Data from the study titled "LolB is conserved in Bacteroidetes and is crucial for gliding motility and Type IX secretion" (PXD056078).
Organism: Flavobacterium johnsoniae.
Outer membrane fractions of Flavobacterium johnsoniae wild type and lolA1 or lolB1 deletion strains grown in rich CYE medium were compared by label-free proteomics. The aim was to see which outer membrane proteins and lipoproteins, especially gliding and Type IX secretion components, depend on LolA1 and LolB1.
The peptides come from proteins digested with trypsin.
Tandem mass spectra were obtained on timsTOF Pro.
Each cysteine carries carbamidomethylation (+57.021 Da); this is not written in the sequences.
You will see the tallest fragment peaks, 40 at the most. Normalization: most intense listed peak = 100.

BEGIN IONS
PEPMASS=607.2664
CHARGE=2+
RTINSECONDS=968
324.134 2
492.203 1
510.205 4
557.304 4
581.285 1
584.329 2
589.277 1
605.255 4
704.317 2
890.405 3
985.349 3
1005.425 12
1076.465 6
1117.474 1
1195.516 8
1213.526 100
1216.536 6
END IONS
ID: HADWVGEEDR
Confidence: 99%
PTMs: none
Calculated mass: 1212.5160 Da
Precursor error: +1.9 ppm
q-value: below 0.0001
Order not fixed by the main ion series: G6-R10
Interpreted peaks:
* 605.255 = y5
* 704.317 = y6
* 890.405 = y7
* 1005.425 = y8
* 1076.465 = y9
* 324.134 = b3
* 510.205 = b4
* 492.203 = b4-H2O
* 1213.526 = prec